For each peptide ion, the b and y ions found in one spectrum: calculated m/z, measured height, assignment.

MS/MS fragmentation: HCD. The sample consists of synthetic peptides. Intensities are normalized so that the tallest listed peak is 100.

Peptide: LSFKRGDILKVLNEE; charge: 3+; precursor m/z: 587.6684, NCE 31
m/z: 148.060; abundance: 100.0; ann: y1
m/z: 201.123; abundance: 33.0; ann: b2
m/z: 277.103; abundance: 15.0; ann: y2
m/z: 316.698; abundance: 2.0; ann: b5(2+)
m/z: 391.146; abundance: 15.0; ann: y3
m/z: 402.722; abundance: 38.0; ann: b7(2+)
m/z: 459.264; abundance: 12.0; ann: b8(2+)
m/z: 504.230; abundance: 8.0; ann: y4
m/z: 515.806; abundance: 17.0; ann: b9(2+)
m/z: 579.853; abundance: 28.0; ann: b10(2+)
m/z: 629.388; abundance: 44.0; ann: b11(2+)
m/z: 632.388; abundance: 4.0; ann: b5
m/z: 685.930; abundance: 49.0; ann: b12(2+)
m/z: 707.407; abundance: 29.0; ann: y12(2+)
m/z: 731.393; abundance: 11.0; ann: y6
m/z: 742.951; abundance: 29.0; ann: b13(2+)
m/z: 780.941; abundance: 48.0; ann: y13(2+)
m/z: 804.436; abundance: 10.0; ann: b7
m/z: 807.472; abundance: 29.0; ann: b14(2+)
m/z: 824.457; abundance: 68.0; ann: y14(2+)
m/z: 844.477; abundance: 7.0; ann: y7
m/z: 917.520; abundance: 7.0; ann: b8
m/z: 957.562; abundance: 7.0; ann: y8
m/z: 1030.604; abundance: 10.0; ann: b9
m/z: 1158.699; abundance: 3.0; ann: b10
m/z: 1257.768; abundance: 3.0; ann: b11

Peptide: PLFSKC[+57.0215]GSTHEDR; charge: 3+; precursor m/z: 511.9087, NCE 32
m/z: 175.119; abundance: 18.0; ann: y1
m/z: 211.144; abundance: 33.0; ann: b2
m/z: 278.627; abundance: 7.0; ann: y4(2+)
m/z: 290.146; abundance: 11.0; ann: y2
m/z: 329.151; abundance: 2.0; ann: y5(2+)
m/z: 358.213; abundance: 5.0; ann: b3
m/z: 401.178; abundance: 3.0; ann: y7(2+)
m/z: 419.188; abundance: 11.0; ann: y3
m/z: 481.193; abundance: 13.0; ann: y8(2+)
m/z: 545.241; abundance: 29.0; ann: y9(2+)
m/z: 556.247; abundance: 16.0; ann: y4
m/z: 573.340; abundance: 2.0; ann: b5
m/z: 588.757; abundance: 48.0; ann: y10(2+)
m/z: 657.295; abundance: 8.0; ann: y5
m/z: 662.291; abundance: 100.0; ann: y11(2+)
m/z: 680.304; abundance: 2.0; ann: b12(2+)
m/z: 718.833; abundance: 43.0; ann: y12(2+)
m/z: 744.327; abundance: 6.0; ann: y6
m/z: 801.349; abundance: 32.0; ann: y7
m/z: 961.379; abundance: 46.0; ann: y8
m/z: 1089.474; abundance: 5.0; ann: y9
m/z: 1176.506; abundance: 5.0; ann: y10

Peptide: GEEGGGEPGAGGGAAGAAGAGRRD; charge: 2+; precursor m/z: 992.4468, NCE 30
m/z: 187.071; abundance: 3.0; ann: b2
m/z: 290.146; abundance: 2.0; ann: y2
m/z: 430.157; abundance: 2.0; ann: b5
m/z: 487.178; abundance: 2.0; ann: b6
m/z: 572.284; abundance: 2.0; ann: y14(2+)
m/z: 607.803; abundance: 2.0; ann: y15(2+)
m/z: 616.221; abundance: 5.0; ann: b7
m/z: 631.327; abundance: 1.0; ann: y6
m/z: 684.840; abundance: 100.0; ann: y17(2+)
m/z: 749.361; abundance: 3.0; ann: y18(2+)
m/z: 777.872; abundance: 4.0; ann: y19(2+)
m/z: 806.383; abundance: 4.0; ann: y20(2+)
m/z: 834.893; abundance: 42.0; ann: y21(2+)
m/z: 841.332; abundance: 3.0; ann: b10
m/z: 898.354; abundance: 1.0; ann: b11
m/z: 899.415; abundance: 32.0; ann: y22(2+)
m/z: 925.928; abundance: 12.0; ann: b23(2+)
m/z: 963.936; abundance: 1.0; ann: y23(2+)
m/z: 1083.434; abundance: 2.0; ann: b14
m/z: 1143.561; abundance: 2.0; ann: y14
m/z: 1368.673; abundance: 3.0; ann: y17

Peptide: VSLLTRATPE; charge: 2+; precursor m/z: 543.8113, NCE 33
m/z: 148.060; abundance: 2.0; ann: y1
m/z: 187.108; abundance: 21.0; ann: b2
m/z: 245.113; abundance: 100.0; ann: y2
m/z: 300.192; abundance: 5.0; ann: b3
m/z: 346.161; abundance: 3.0; ann: y3
m/z: 573.299; abundance: 5.0; ann: y5
m/z: 670.425; abundance: 2.0; ann: b6
m/z: 674.347; abundance: 36.0; ann: y6
m/z: 741.462; abundance: 3.0; ann: b7
m/z: 787.431; abundance: 52.0; ann: y7
m/z: 842.509; abundance: 32.0; ann: b8
m/z: 900.515; abundance: 25.0; ann: y8
m/z: 987.547; abundance: 28.0; ann: y9

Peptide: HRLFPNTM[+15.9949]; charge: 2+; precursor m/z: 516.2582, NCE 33
m/z: 166.053; abundance: 52.0; ann: y1
m/z: 267.101; abundance: 49.0; ann: y2
m/z: 277.664; abundance: 9.0; ann: b4(2+)
m/z: 294.167; abundance: 22.0; ann: b2
m/z: 326.190; abundance: 9.0; ann: b5(2+)
m/z: 381.144; abundance: 4.0; ann: y3
m/z: 383.211; abundance: 22.0; ann: b6(2+)
m/z: 407.251; abundance: 15.0; ann: b3
m/z: 433.735; abundance: 11.0; ann: b7(2+)
m/z: 478.197; abundance: 33.0; ann: y4
m/z: 554.320; abundance: 100.0; ann: b4
m/z: 625.265; abundance: 4.0; ann: y5
m/z: 651.373; abundance: 10.0; ann: b5
m/z: 765.415; abundance: 69.0; ann: b6
m/z: 866.463; abundance: 11.0; ann: b7

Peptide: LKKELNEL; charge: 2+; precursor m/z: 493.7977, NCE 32
m/z: 132.102; abundance: 61.0; ann: y1
m/z: 242.186; abundance: 24.0; ann: b2
m/z: 261.145; abundance: 9.0; ann: y2
m/z: 306.708; abundance: 1.0; ann: b5(2+)
m/z: 363.729; abundance: 9.0; ann: b6(2+)
m/z: 370.281; abundance: 7.0; ann: b3
m/z: 375.187; abundance: 9.0; ann: y3
m/z: 428.250; abundance: 55.0; ann: b7(2+)
m/z: 437.256; abundance: 48.0; ann: y7(2+)
m/z: 488.271; abundance: 4.0; ann: y4
m/z: 499.324; abundance: 28.0; ann: b4
m/z: 612.408; abundance: 34.0; ann: b5
m/z: 617.314; abundance: 3.0; ann: y5
m/z: 726.451; abundance: 24.0; ann: b6
m/z: 745.409; abundance: 100.0; ann: y6
m/z: 855.493; abundance: 34.0; ann: b7
m/z: 873.504; abundance: 54.0; ann: y7

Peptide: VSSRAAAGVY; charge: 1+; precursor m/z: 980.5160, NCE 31
m/z: 182.081; abundance: 6.0; ann: y1
m/z: 187.108; abundance: 9.0; ann: b2
m/z: 281.150; abundance: 4.0; ann: y2
m/z: 338.171; abundance: 3.0; ann: y3
m/z: 409.208; abundance: 5.0; ann: y4
m/z: 430.241; abundance: 100.0; ann: b4
m/z: 501.278; abundance: 25.0; ann: b5
m/z: 551.282; abundance: 6.0; ann: y6
m/z: 572.315; abundance: 21.0; ann: b6
m/z: 643.352; abundance: 28.0; ann: b7
m/z: 700.374; abundance: 30.0; ann: b8
m/z: 707.383; abundance: 11.0; ann: y7
m/z: 794.416; abundance: 22.0; ann: y8
m/z: 799.442; abundance: 99.0; ann: b9
m/z: 881.448; abundance: 5.0; ann: y9

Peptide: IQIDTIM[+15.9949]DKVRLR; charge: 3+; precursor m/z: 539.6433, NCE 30
m/z: 175.119; abundance: 5.0; ann: y1
m/z: 242.150; abundance: 30.0; ann: b2
m/z: 336.237; abundance: 4.0; ann: y5(2+)
m/z: 355.234; abundance: 2.0; ann: b3
m/z: 467.269; abundance: 1.0; ann: y7(2+)
m/z: 523.811; abundance: 2.0; ann: y8(2+)
m/z: 574.334; abundance: 14.0; ann: y9(2+)
m/z: 631.848; abundance: 30.0; ann: y10(2+)
m/z: 671.468; abundance: 2.0; ann: y5
m/z: 688.390; abundance: 100.0; ann: y11(2+)
m/z: 752.419; abundance: 25.0; ann: y12(2+)

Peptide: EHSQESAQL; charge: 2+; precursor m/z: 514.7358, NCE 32
m/z: 132.102; abundance: 87.0; ann: y1
m/z: 260.160; abundance: 37.7; ann: y2
m/z: 267.109; abundance: 78.3; ann: b2
m/z: 306.125; abundance: 7.2; ann: b5(2+)
m/z: 349.641; abundance: 30.4; ann: b6(2+)
m/z: 354.141; abundance: 23.2; ann: b3
m/z: 385.159; abundance: 14.5; ann: b7(2+)
m/z: 482.199; abundance: 42.0; ann: b4
m/z: 611.242; abundance: 94.2; ann: b5
m/z: 698.274; abundance: 100.0; ann: b6
m/z: 769.311; abundance: 81.2; ann: b7
m/z: 897.370; abundance: 50.7; ann: b8

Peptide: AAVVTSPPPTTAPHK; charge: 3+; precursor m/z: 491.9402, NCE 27
m/z: 143.081; abundance: 8.0; ann: b2
m/z: 147.113; abundance: 1.0; ann: y1
m/z: 242.150; abundance: 21.0; ann: b3
m/z: 341.218; abundance: 4.0; ann: b4
m/z: 376.208; abundance: 2.0; ann: y7(2+)
m/z: 381.224; abundance: 3.0; ann: y3
m/z: 424.735; abundance: 15.0; ann: y8(2+)
m/z: 442.266; abundance: 1.0; ann: b5
m/z: 473.261; abundance: 100.0; ann: y9(2+)
m/z: 516.777; abundance: 14.0; ann: y10(2+)
m/z: 529.298; abundance: 1.0; ann: b6
m/z: 553.309; abundance: 2.0; ann: y5
m/z: 567.301; abundance: 5.0; ann: y11(2+)
m/z: 616.835; abundance: 3.0; ann: y12(2+)
m/z: 654.357; abundance: 2.0; ann: y6
m/z: 751.410; abundance: 11.0; ann: y7
m/z: 848.462; abundance: 13.0; ann: y8
m/z: 945.515; abundance: 7.0; ann: y9
m/z: 1032.547; abundance: 2.0; ann: y10
m/z: 1133.595; abundance: 1.0; ann: y11

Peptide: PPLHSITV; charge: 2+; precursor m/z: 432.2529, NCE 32
m/z: 110.071; abundance: 29.0; ann: H immonium
m/z: 118.086; abundance: 72.0; ann: y1
m/z: 195.113; abundance: 2.0; ann: b2
m/z: 219.134; abundance: 88.0; ann: y2
m/z: 223.132; abundance: 19.0; ann: b4(2+)
m/z: 266.648; abundance: 52.0; ann: b5(2+)
m/z: 308.197; abundance: 12.0; ann: b3
m/z: 323.190; abundance: 11.0; ann: b6(2+)
m/z: 373.713; abundance: 12.0; ann: b7(2+)
m/z: 445.256; abundance: 49.0; ann: b4
m/z: 532.288; abundance: 100.0; ann: b5
m/z: 556.309; abundance: 3.0; ann: y5
m/z: 645.372; abundance: 23.0; ann: b6
m/z: 746.420; abundance: 21.0; ann: b7
m/z: 766.446; abundance: 8.0; ann: y7